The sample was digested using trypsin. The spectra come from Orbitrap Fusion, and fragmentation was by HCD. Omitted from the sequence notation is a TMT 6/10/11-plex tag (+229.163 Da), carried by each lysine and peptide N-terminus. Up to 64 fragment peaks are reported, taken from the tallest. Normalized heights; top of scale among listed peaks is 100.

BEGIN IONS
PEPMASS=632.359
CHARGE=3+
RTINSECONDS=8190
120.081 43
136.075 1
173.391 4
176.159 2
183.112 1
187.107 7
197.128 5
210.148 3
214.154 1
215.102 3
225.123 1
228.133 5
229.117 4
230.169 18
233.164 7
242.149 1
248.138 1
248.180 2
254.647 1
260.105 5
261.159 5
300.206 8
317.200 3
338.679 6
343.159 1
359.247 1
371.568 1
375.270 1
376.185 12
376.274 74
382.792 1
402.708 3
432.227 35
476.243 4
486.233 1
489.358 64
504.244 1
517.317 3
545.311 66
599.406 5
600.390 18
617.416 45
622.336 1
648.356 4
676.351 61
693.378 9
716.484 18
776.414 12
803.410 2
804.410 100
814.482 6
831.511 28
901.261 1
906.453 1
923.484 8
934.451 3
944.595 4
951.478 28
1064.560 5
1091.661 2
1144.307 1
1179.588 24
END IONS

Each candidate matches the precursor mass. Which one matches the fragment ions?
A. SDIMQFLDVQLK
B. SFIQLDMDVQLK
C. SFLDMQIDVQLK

Answer: A
Count of matched b and y ions: 15 for A, 8 for B and 10 for C.

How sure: confident
Peak labels:
* 376.274 = y1
* 489.358 = y2
* 617.416 = y3
* 716.484 = y4
* 831.511 = y5
* 944.595 = y6
* 1091.661 = y7
* 317.200 = b1
* 432.227 = b2
* 545.311 = b3
* 676.351 = b4
* 804.410 = b5
* 951.478 = b6
* 1064.560 = b7
* 1179.588 = b8
* 359.247 = y1-NH3
* 599.406 = y3-H2O
* 600.390 = y3-NH3
* 814.482 = y5-NH3
* 934.451 = b6-NH3
* 517.317 = a3
* 648.356 = a4
* 776.414 = a5
* 923.484 = a6
* 187.107 = int DV-CO
* 214.154 = int QL-CO
* 215.102 = int DV
* 228.133 = int VQ
* 229.117 = int DI
* 233.164 = int FL-CO
* 242.149 = int QL
* 260.105 = int MQ
* 261.159 = int FL
* 343.159 = int DVQ
* 376.185 = int FLD
* 504.244 = int QFLD
* 120.081 = F immonium
* 230.169 = intact tag